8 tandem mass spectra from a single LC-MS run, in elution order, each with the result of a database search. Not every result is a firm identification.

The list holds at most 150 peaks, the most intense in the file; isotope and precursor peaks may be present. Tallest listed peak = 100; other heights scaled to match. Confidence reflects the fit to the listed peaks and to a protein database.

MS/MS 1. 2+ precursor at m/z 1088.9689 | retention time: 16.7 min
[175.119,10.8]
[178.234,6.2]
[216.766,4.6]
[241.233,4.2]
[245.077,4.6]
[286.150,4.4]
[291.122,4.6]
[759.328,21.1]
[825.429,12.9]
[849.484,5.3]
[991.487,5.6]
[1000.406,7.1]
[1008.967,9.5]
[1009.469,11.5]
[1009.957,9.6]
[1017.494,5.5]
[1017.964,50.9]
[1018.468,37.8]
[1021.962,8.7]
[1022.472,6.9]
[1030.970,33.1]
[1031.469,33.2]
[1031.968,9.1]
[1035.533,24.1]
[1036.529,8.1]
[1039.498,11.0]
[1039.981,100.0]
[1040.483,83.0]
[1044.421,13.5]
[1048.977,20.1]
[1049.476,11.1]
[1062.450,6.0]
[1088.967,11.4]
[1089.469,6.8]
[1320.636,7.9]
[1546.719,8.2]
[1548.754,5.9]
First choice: REEQTDTS(ph)DGESVTHHIR (uncertain); REEQTDT(ph)SDGESVTHHIR (outside chance)
The fragments leave the site open.
Observed mass: 2175.923 Da
Marked peaks for the leading candidate:
mz,ion
175.119,y1 +R
849.484,y7
1035.533,y9 +GE
286.150,b2 +RE
759.328,b6
1320.636,y12-98
1044.421,b9-98
1039.981,precursor-98(2+)
1088.967,precursor(2+)
1036.529,y9+i
1040.483,precursor-98(2+)+i
1089.469,precursor(2+)+i

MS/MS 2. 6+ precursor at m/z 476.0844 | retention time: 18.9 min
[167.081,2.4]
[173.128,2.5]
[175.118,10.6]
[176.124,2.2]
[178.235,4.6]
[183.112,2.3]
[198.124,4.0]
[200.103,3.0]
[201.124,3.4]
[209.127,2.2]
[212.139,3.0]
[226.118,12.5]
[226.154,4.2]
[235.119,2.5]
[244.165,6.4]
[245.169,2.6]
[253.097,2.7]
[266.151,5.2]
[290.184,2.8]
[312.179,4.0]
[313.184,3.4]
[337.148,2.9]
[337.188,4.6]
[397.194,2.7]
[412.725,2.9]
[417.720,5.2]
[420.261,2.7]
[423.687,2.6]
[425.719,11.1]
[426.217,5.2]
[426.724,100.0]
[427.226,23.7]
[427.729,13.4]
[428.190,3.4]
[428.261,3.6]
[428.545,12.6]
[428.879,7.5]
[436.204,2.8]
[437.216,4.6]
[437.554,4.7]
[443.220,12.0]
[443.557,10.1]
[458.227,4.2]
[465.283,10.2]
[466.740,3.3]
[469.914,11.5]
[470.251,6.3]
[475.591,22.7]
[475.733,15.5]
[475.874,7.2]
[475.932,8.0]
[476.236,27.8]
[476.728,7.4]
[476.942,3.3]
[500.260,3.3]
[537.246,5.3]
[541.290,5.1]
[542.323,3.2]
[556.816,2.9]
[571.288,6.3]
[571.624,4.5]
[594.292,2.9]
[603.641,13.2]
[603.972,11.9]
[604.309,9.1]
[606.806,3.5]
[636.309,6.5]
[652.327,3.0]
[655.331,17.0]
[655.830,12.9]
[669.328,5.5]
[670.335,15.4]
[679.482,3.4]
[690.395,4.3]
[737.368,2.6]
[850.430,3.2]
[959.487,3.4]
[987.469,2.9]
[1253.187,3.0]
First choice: KPPAAPQQPQPPAPHPPQHPQNQAHR (probable)
Theoretical neutral mass: 2850.4539 Da | Backbone bonds with an ion: 10 of 25 | Observed mass: 2850.463 Da
Marked peaks:
mz,ion
175.118,y1 +R
312.179,y2 +H
850.430,y7
425.719,y7(2+)
606.806,y10(2+) +PQH
655.331,y11(2+) +P
571.288,y15(3+)
603.641,y16(3+) +P
226.154,b2 +KP
465.283,b5 +PAA
690.395,b7 +PQ
209.127,b2-17
337.188,b7-17(2+)
266.151,int PPA
500.260,int PPAPH
176.124,y1+i
426.217,y7(2+)+i
571.624,y15(3+)+i
603.972,y16(3+)+i
604.309,y16(3+)+2i
655.830,y11(2+)+i

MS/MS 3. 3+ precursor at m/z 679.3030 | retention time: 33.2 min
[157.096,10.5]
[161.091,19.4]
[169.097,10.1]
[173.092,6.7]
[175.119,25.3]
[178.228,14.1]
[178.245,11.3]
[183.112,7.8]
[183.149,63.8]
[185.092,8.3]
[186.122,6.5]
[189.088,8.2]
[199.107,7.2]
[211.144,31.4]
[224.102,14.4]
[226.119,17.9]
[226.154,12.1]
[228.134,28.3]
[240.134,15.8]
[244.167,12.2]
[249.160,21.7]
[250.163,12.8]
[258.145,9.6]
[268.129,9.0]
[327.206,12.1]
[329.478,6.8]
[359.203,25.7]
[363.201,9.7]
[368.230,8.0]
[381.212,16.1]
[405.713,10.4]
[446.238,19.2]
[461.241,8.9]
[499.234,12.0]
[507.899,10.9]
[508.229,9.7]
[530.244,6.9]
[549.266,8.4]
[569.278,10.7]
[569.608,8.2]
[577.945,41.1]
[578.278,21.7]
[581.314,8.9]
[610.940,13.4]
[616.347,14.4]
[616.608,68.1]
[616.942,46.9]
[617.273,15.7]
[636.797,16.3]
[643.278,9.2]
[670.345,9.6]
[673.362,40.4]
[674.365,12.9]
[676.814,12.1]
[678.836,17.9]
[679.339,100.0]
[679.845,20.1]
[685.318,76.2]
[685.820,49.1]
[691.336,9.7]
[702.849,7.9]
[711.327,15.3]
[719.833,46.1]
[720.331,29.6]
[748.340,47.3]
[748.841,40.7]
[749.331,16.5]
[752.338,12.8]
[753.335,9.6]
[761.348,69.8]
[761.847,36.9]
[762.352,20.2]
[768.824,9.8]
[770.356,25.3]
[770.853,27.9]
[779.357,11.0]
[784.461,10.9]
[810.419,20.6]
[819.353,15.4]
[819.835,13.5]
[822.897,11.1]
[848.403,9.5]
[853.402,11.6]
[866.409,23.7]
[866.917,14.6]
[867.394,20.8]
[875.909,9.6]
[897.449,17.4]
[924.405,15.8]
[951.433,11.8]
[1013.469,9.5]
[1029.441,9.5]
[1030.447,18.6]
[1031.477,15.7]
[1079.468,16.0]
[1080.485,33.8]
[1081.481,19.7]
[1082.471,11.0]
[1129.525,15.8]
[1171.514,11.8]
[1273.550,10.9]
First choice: TSPLTS(ph)PTNC(cam)SHGGLSPSR (secure)
Theoretical neutral mass: 2034.8830 Da | Backbone bonds with an ion: 13 of 18 | Observed mass: 2034.887 Da
Marked peaks:
mz,ion
175.119,y1 +R
359.203,y3 +PS
446.238,y4 +S
616.347,y6 +GL
673.362,y7 +G
810.419,y8 +H
405.713,y8(2+)
897.449,y9 +S
1171.514,y11 +NC(cam)
636.797,y12(2+) +T
685.318,y13(2+) +P
768.824,y14(2+) +S(ph)
819.353,y15(2+) +T
924.405,y17(2+) +PL
616.608,y17(3+)
189.088,b2 +TS
676.814,y13-17(2+)
719.833,y14-98(2+)
770.356,y15-98(2+)
268.129,b3-18
381.212,b4-18
161.091,a2
258.145,a3
228.134,int GGL
616.942,y17(3+)+i
617.273,y17(3+)+2i
674.365,y7+i
685.820,y13(2+)+i
720.331,y14-98(2+)+i
770.853,y15-98(2+)+i

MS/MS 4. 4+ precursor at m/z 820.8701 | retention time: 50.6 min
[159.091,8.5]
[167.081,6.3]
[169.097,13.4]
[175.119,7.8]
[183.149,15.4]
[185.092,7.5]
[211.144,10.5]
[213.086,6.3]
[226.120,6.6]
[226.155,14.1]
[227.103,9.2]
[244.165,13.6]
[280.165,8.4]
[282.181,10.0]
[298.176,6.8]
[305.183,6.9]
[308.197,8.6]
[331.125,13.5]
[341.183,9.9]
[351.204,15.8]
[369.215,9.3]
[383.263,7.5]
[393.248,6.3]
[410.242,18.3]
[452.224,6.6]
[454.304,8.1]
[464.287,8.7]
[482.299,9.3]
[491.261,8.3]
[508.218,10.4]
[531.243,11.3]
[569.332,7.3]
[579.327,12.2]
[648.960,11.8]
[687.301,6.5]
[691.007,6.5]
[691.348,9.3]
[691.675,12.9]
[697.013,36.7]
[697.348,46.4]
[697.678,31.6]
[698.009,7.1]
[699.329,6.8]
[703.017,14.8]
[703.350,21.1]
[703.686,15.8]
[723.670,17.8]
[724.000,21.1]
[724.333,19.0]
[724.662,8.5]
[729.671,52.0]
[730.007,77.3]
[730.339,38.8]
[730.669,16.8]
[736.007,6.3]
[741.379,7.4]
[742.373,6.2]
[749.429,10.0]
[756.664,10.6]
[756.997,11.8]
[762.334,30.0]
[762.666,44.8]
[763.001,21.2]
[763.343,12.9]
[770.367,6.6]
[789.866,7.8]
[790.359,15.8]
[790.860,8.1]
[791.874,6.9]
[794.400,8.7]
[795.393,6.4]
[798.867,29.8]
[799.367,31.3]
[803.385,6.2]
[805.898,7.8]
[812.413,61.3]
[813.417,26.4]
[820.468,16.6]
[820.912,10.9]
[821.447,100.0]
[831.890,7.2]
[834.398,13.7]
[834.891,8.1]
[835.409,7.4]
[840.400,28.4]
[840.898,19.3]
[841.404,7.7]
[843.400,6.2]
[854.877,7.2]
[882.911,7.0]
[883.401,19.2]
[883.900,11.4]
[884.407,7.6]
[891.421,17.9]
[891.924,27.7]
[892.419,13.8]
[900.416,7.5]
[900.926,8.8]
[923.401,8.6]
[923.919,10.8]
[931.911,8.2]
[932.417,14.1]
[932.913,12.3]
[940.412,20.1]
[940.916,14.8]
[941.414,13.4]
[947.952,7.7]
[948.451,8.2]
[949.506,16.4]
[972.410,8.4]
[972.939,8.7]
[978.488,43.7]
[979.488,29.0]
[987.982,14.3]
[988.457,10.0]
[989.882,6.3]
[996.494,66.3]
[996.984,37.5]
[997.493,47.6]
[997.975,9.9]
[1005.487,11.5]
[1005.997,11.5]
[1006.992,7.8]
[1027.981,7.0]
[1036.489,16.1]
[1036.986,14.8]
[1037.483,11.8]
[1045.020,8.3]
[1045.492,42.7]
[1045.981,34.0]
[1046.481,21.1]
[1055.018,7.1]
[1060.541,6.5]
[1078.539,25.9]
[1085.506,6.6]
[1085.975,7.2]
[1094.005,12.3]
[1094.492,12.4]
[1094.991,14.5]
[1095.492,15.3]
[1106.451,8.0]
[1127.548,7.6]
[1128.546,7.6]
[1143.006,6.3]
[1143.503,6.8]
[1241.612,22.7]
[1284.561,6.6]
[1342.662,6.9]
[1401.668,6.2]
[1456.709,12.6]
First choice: APISLSQDPSPPLNGSTTS(ph)C(cam)GPDRRTPS(ph)PK (outside chance); APISLSQDPSPPLNGS(ph)TTSC(cam)GPDRRTPS(ph)PK (outside chance); APISLSQDPSPPLNGSTT(ph)SC(cam)GPDRRTPS(ph)PK (outside chance); APISLSQDPSPPLNGSTTSC(cam)GPDRRT(ph)PS(ph)PK (outside chance)
The fragments leave the site open.
Observed mass: 3279.451 Da
Marked peaks for the leading candidate:
mz,ion
244.165,y2 +PK
508.218,y4 +PS(ph)
1036.489,y8
1143.006,y20(2+)
762.334,y20(3+)
169.097,b2 +AP
282.181,b3 +I
369.215,b4 +S
482.299,b5 +L
569.332,b6 +S
812.413,b8 +QD
996.494,b10 +PS
891.421,b25(3+)
226.155,y2-18
410.242,y4-98
452.224,y7-18(2+)
854.877,y15-98(2+)
883.401,y16-98(2+)
940.412,y17-98(2+)
1045.492,y19-98(2+)
1085.975,y19-17(2+)
1094.005,y20-98(2+)
351.204,b4-18
464.287,b5-18
794.400,b8-18
795.393,b8-17
978.488,b10-18
454.304,a5
280.165,int PIS-18
298.176,int PIS
308.197,int PPL
331.125,int SQD
762.666,y20(3+)+i
763.001,y20(3+)+2i
813.417,b8+i
883.900,y16-98(2+)+i
884.407,y16-98(2+)+2i
940.916,y17-98(2+)+i
941.414,y17-98(2+)+2i
979.488,b10-18+i
997.493,b10+i
1143.503,y20(2+)+i

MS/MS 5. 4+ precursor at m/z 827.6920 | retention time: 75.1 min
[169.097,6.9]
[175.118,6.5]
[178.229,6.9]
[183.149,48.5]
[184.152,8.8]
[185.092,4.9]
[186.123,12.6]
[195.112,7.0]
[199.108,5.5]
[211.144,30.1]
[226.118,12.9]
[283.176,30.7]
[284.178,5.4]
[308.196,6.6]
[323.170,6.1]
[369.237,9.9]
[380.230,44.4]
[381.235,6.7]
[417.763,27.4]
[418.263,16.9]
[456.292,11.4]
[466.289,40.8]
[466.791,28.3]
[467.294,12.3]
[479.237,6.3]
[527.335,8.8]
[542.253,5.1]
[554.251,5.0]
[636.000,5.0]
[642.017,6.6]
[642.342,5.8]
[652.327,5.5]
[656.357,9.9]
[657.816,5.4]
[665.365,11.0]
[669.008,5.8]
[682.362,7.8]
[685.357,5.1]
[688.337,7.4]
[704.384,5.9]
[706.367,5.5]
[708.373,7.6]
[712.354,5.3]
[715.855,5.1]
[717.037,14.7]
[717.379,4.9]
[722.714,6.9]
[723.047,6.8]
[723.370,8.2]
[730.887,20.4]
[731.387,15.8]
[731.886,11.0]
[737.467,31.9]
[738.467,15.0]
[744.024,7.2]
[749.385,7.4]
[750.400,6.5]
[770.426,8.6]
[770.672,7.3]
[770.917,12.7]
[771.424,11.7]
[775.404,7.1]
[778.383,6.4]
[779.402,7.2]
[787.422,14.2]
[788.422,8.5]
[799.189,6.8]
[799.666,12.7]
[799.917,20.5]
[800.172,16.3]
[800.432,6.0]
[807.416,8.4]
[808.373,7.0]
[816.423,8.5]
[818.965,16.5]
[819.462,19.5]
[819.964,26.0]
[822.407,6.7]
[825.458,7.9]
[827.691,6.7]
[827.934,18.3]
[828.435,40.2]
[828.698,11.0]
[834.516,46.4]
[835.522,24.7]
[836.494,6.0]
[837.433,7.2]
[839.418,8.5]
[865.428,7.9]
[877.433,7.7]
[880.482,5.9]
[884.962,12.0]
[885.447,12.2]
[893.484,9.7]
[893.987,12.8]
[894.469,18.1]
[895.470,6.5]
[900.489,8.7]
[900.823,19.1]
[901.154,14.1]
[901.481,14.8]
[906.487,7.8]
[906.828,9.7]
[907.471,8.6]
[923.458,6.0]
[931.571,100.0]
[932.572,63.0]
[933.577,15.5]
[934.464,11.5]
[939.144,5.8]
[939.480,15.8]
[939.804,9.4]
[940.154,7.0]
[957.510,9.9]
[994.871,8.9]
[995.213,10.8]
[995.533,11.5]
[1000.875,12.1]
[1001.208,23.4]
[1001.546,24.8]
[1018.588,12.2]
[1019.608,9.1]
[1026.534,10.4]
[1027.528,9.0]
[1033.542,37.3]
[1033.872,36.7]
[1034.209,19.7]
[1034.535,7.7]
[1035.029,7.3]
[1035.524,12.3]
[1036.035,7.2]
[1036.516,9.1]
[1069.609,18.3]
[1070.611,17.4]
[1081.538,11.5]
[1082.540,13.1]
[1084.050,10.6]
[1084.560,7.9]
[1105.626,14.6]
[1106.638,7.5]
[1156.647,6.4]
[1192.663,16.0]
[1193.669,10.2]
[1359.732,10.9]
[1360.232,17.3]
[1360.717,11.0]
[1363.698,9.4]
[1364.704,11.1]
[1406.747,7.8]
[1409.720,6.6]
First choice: LPPGKPGVGDVSRPFS(ph)PPIHSSSPPPIAPLAR (favoured); LPPGKPGVGDVS(ph)RPFSPPIHSSSPPPIAPLAR (outside chance)
The fragments leave the site open.
Observed mass: 3306.739 Da
Marked peaks for the leading candidate:
mz,ion
175.118,y1 +R
456.292,y4 +PLA
527.335,y5 +A
737.467,y7 +PI
369.237,y7(2+)
834.516,y8 +P
417.763,y8(2+)
931.571,y9 +P
466.289,y9(2+)
1105.626,y11 +SS
1192.663,y12 +S
665.365,y13(2+) +H
770.426,y15(2+) +PI
818.965,y16(2+) +P
939.144,y27(3+)
211.144,b2 +LP
308.196,b3 +P
656.357,y13-18(2+)
900.489,b10-18
787.422,b16-98(2+)
183.149,a2
827.691,precursor(4+)
283.176,int PGK
380.230,int PPGK
184.152,a2+i
284.178,int PGK+i
381.235,int PPGK+i
418.263,y8(2+)+i
466.791,y9(2+)+i
467.294,y9(2+)+2i
738.467,y7+i
819.462,y16(2+)+i
819.964,y16(2+)+2i
827.934,precursor(4+)+i
835.522,y8+i
932.572,y9+i
933.577,y9+2i
939.480,y27(3+)+i
1106.638,y11+i
1193.669,y12+i

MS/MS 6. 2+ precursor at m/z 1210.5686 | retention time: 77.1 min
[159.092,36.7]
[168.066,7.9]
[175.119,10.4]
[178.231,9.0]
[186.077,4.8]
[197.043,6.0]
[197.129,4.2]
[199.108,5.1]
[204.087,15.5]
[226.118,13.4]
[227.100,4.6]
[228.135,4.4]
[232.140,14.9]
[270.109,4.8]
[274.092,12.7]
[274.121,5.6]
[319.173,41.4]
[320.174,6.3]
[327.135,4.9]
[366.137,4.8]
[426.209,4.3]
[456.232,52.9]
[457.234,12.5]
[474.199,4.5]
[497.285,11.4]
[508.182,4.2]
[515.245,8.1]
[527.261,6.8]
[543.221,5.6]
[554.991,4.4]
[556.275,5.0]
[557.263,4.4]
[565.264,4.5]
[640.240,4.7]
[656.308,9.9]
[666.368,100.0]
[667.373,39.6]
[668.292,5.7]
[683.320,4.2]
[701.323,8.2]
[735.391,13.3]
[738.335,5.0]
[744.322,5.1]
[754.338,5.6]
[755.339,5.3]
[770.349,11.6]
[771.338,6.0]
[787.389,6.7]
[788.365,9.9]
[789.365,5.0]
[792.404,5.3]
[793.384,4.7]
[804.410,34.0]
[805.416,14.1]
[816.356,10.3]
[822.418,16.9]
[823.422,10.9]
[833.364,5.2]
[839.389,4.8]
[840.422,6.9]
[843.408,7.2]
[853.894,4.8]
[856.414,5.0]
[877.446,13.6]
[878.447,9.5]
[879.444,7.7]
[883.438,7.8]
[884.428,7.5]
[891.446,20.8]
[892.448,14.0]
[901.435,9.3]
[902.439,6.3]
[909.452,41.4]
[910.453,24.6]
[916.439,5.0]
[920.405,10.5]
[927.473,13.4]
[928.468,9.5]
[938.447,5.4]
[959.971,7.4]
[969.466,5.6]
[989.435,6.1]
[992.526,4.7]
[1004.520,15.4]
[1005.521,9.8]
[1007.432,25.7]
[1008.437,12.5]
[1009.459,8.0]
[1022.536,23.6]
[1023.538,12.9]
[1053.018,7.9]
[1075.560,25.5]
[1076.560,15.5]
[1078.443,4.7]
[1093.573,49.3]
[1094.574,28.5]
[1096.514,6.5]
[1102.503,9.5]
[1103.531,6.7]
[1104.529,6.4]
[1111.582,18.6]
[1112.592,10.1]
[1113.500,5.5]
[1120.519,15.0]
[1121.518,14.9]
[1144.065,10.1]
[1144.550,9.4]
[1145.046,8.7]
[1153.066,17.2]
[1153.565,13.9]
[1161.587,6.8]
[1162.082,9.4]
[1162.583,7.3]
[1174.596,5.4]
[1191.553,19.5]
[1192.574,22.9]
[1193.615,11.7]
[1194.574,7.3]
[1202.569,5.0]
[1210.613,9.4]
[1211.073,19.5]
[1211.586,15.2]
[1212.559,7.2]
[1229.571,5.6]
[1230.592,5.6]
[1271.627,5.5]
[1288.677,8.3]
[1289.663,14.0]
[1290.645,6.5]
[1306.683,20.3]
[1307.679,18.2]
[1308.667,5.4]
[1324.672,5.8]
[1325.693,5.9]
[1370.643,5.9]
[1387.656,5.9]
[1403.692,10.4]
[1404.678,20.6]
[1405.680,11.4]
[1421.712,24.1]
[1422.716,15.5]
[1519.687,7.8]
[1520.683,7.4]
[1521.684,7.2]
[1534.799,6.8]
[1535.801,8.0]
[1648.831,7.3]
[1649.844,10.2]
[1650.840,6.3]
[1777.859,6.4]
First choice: LSWGTENLDNVALSSS(ph)PIHSGR (secure)
Theoretical neutral mass: 2419.1169 Da | Backbone bonds with an ion: 15 of 21 | Observed mass: 2419.123 Da
Marked peaks:
mz,ion
175.119,y1 +R
232.140,y2 +G
319.173,y3 +S
456.232,y4 +H
666.368,y6 +PI
833.364,y7 +S(ph)
920.405,y8 +S
1007.432,y9 +S
1120.519,y10 +L
1191.553,y11 +A
1290.645,y12 +V
1404.678,y13 +N
1519.687,y14 +D
938.447,y17(2+) +ENL
788.365,b7
901.435,b8 +L
1229.571,b11 +DNV
735.391,y7-98
816.356,y7-17
822.418,y8-98
909.452,y9-98
989.435,y9-18
1022.536,y10-98
1102.503,y10-18
1093.573,y11-98
1306.683,y13-98
1387.656,y13-17
1421.712,y14-98
1534.799,y15-98
1648.831,y16-98
1777.859,y17-98
426.209,b4-18
527.261,b5-18
656.308,b6-18
770.349,b7-18
771.338,b7-17
883.438,b8-18
884.428,b8-17
1113.500,b10-17
1212.559,b11-17
1161.587,precursor-98(2+)
228.135,int NL
274.121,int SW
474.199,int WGTE
159.092,immonium W
320.174,y3+i
457.234,y4+i
667.373,y6+i
789.365,b7+i
823.422,y8-98+i
902.439,b8+i
910.453,y9-98+i
1008.437,y9+i
1023.538,y10-98+i
1094.574,y11-98+i
1121.518,y10+i
1162.082,precursor-98(2+)+i
1162.583,precursor-98(2+)+2i
1307.679,y13-98+i
1405.680,y13+i
1422.716,y14-98+i
1520.683,y14+i
1521.684,y14+2i
1535.801,y15-98+i
1649.844,y16-98+i
1650.840,y16-98+2i

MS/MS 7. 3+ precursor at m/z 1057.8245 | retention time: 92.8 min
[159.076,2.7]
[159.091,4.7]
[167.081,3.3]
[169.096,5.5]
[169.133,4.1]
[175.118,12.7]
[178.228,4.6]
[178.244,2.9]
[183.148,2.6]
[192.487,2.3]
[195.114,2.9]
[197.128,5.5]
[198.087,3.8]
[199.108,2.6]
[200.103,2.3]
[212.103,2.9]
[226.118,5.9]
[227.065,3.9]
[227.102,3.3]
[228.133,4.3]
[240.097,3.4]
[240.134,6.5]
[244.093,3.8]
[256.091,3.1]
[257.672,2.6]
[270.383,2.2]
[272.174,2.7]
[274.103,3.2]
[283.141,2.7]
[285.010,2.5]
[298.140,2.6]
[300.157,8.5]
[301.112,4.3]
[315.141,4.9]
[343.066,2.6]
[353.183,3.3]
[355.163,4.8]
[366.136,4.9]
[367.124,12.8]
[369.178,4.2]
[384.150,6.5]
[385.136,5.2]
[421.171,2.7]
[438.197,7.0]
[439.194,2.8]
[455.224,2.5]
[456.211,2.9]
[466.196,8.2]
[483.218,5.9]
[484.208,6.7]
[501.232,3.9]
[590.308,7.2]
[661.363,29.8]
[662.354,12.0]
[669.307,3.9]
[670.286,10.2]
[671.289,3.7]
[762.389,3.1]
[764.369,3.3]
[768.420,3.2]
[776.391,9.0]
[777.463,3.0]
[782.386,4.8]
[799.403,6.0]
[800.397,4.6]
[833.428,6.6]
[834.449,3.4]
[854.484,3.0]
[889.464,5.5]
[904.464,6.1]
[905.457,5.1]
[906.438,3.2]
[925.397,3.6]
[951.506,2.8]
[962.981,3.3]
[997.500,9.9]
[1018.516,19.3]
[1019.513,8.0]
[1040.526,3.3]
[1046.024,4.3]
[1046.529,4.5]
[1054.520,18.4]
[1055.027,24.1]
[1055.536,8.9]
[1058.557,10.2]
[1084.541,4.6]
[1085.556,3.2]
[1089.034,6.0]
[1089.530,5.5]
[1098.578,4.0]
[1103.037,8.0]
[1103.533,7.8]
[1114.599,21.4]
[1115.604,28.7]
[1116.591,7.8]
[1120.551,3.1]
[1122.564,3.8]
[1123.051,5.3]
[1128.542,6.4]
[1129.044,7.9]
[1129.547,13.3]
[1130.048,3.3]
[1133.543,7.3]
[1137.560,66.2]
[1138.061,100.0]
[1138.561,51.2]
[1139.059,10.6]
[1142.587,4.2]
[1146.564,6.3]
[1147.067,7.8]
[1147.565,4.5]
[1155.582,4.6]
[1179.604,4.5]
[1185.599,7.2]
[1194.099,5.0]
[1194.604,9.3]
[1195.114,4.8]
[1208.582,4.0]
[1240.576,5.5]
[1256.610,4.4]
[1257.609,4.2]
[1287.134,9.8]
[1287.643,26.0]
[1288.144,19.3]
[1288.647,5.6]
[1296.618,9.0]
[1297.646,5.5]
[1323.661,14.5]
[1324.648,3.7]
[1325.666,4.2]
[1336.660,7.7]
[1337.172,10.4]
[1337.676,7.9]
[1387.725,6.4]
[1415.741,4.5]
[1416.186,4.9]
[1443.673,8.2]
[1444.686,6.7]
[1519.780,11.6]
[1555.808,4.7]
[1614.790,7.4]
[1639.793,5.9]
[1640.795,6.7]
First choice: QDGTVWIPS(ph)PSRQPVFYDELDAASGSLR (probable)
Theoretical neutral mass: 3170.4710 Da | Backbone bonds with an ion: 13 of 27 | Observed mass: 3170.452 Da
Marked peaks:
mz,ion
175.118,y1 +R
661.363,y7
776.391,y8 +D
889.464,y9 +L
1018.516,y10 +E
1133.543,y11 +D
1296.618,y12 +Y
1443.673,y13 +F
1639.793,y15 +PV
1054.520,y19(2+)
244.093,b2 +QD
301.112,b3 +G
501.232,b5 +TV
1046.024,y19-17(2+)
1089.034,y20-98(2+)
1137.560,y21-98(2+)
1194.099,y22-98(2+)
1287.134,y23-98(2+)
1336.660,y24-98(2+)
227.065,b2-17
384.150,b4-18
385.136,b4-17
483.218,b5-18
484.208,b5-17
669.307,b6-18
670.286,b6-17
782.386,b7-18
256.091,int DGT-18
274.103,int DGT
300.157,int LDA
159.091,immonium W
671.289,b6-17+i
1019.513,y10+i
1046.529,y19-17(2+)+i
1055.027,y19(2+)+i
1055.536,y19(2+)+2i
1089.530,y20-98(2+)+i
1138.061,y21-98(2+)+i
1138.561,y21-98(2+)+2i
1139.059,y21-98(2+)+3i
1194.604,y22-98(2+)+i
1195.114,y22-98(2+)+2i
1287.643,y23-98(2+)+i
1288.144,y23-98(2+)+2i
1288.647,y23-98(2+)+3i
1337.172,y24-98(2+)+i
1337.676,y24-98(2+)+2i
1444.686,y13+i
1640.795,y15+i

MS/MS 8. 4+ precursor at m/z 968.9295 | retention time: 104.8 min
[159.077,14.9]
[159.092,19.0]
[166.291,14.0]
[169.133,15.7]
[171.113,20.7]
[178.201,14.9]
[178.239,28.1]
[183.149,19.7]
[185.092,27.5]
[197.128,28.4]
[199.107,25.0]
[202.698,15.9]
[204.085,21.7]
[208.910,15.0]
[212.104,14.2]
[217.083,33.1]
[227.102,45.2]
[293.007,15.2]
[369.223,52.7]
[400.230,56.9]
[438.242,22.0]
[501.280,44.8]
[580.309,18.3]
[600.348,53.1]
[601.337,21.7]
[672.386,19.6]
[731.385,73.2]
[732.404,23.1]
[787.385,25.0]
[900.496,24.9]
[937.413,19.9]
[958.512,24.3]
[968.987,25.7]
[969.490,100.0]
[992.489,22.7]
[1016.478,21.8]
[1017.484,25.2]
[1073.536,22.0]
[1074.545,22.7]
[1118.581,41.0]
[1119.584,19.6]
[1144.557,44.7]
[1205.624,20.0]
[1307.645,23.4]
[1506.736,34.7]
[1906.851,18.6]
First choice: TDIPAC(cam)EES(ph)PTPTLEEVC(cam)AWAQSFDNLMVTPAGR (favoured); TDIPAC(cam)EESPT(ph)PTLEEVC(cam)AWAQSFDNLMVTPAGR (outside chance)
The fragments leave the site open.
Observed mass: 3871.689 Da
Marked peaks for the leading candidate:
mz,ion
400.230,y4
501.280,y5 +T
600.348,y6 +V
731.385,y7 +M
958.512,y9 +NL
1073.536,y10 +D
1307.645,y12 +SF
1506.736,y14 +AQ
217.083,b2 +TD
1906.851,y17-17
159.092,immonium W
1074.545,y10+i

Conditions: In terms of species, the sample is from Mus musculus. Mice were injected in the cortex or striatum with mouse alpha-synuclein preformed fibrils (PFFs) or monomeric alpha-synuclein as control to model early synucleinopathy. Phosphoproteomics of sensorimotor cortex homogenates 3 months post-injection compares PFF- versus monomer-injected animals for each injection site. Recorded for this sample: strain: C57; material: sensorimotor cortex homogenate; treatment: alpha-synuclein preformed fibrils; time: 3 months post-injection; extract: phosphopeptide enrichment (PolyMAC). Digest: trypsin. Run on Orbitrap Fusion Lumos, fragmented with HCD.